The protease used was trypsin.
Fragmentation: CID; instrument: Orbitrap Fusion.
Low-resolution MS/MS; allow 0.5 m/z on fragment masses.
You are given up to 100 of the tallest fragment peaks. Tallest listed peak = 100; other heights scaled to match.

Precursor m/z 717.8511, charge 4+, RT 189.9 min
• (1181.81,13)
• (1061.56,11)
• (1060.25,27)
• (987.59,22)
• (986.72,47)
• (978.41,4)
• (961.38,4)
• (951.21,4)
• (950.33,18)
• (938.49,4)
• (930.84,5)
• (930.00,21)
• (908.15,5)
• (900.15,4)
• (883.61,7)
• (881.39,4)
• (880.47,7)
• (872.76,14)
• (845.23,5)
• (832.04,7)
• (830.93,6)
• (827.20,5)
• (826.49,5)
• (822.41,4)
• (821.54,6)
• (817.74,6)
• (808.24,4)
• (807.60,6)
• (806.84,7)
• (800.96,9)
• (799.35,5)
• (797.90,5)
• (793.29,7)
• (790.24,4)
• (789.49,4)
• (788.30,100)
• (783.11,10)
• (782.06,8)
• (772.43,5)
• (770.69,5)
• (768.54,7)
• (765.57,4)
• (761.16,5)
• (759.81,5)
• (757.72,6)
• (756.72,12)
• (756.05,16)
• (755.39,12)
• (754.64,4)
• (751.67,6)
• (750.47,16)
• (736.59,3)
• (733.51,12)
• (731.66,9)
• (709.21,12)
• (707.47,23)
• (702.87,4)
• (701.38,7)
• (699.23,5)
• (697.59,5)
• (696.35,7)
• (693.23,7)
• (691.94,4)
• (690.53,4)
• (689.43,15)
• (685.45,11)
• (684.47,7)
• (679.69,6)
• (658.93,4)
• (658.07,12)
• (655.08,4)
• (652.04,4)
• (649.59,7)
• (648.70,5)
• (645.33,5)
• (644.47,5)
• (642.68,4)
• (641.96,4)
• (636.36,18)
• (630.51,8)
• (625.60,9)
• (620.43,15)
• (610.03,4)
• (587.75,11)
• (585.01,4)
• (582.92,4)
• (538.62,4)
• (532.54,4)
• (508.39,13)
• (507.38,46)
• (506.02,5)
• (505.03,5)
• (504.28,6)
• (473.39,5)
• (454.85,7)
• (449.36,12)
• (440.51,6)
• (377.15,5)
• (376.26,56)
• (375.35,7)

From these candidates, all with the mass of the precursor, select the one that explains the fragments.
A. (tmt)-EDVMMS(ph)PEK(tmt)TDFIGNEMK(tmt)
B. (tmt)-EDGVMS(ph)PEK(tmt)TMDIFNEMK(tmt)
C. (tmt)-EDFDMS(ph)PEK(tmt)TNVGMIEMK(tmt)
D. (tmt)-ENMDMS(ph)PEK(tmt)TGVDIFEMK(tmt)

Answer: B
The b and y ion matches total 12 for A, 19 for B, 11 for C and 11 for D.

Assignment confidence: 0.98
Fragment annotation: 376.26 y1 | 377.15 y1 isotope | 449.36 y5++ | 507.38 y2 | 508.39 y2 isotope | 630.51 b4 | 636.36 y3 | 707.47 b9-H3PO4++ | 750.47 y4 | 756.72 b9++ | 872.76 b11++ | 930.00 b12++ | 986.72 b13++ | 1060.25 b14++ | 1181.81 b16++